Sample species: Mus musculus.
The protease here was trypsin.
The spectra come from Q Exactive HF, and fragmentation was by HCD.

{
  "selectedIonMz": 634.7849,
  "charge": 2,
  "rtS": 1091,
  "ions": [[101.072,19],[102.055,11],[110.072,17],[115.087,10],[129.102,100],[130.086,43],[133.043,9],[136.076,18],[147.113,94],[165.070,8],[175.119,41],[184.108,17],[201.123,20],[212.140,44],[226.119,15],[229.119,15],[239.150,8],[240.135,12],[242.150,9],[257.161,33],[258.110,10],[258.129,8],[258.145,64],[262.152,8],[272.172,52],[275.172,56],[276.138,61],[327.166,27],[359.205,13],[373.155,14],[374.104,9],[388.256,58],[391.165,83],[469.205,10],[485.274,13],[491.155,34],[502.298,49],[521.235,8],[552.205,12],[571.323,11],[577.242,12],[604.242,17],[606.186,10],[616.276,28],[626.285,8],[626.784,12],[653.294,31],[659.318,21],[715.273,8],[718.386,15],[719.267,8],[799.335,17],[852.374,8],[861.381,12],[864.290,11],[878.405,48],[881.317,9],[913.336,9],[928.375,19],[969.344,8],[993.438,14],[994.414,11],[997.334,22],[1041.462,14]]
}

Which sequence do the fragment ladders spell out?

Since the precursor at m/z 634.7849 has charge 2+, its neutral mass is 1267.555 Da.

For the y series, read from the C-terminus and start from water plus a proton (19.018):
y1 147.113: +128.095 = K
y2 275.172: +128.059 = Q
y3 388.256: +113.084 = L/I
y4 502.298: +114.042 = N
y5 653.294: +150.996 = C(+47.98)
y7 878.405: +225.111 = a mass that would fit P + Q
y8 993.438: +115.033 = D
Delta mass, final y ion to intact peptide (MH+): 275.12 = a mass that would fit F + Q, or K + M(+15.99)

b ions, from the N-terminus, starting at a proton (1.007):
b2 276.138: +275.131 = a mass that would fit F + Q, or K + M(+15.99)
b3 391.165: +115.027 = D
b5 616.276: +225.111 = a mass that would fit P + Q
b(n) 881.317: +265.041 = a gap, not read here
Remainder from the last b ion to MH+ minus water: 369.23 = a gap, not read here

These singly charged ions give only part of the sequence: [275.131 Da]D[225.111 Da]C[Trioxidation]NLQK. Mass does not tell L from I, so L stands for either.

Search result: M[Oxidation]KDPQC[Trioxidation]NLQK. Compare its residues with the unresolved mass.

275.131 = M[Oxidation]K (calculated 275.130)
225.111 = PQ (calculated 225.111)
Calculated mass 1267.554 Da; observed 1267.555 Da.

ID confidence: 0.90
Matched peaks: 101.072 immonium Q, 129.102 y1-H2O+, 130.086 y1-NH3+, 147.113 y1+, 212.140 b2-CH4SO+, 226.119 internal PQ, 242.150 internal LQ, 257.161 y2-H2O+, 258.129 b2-H2O+, 258.145 y2-NH3+, 275.172 y2+, 276.138 b2+, 327.166 b3-CH4SO+, 373.155 b3-H2O+, 388.256 y3+, 391.165 b3+, 485.274 y4-NH3+, 491.155 internal PQC[Trioxidation]N, 502.298 y4+, 604.242 internal PQC[Trioxidation]NL, 616.276 b5+, 653.294 y5+, 861.381 y7-NH3+, 864.290 b7-NH3+, 878.405 y7+, 881.317 b7+, 993.438 y8+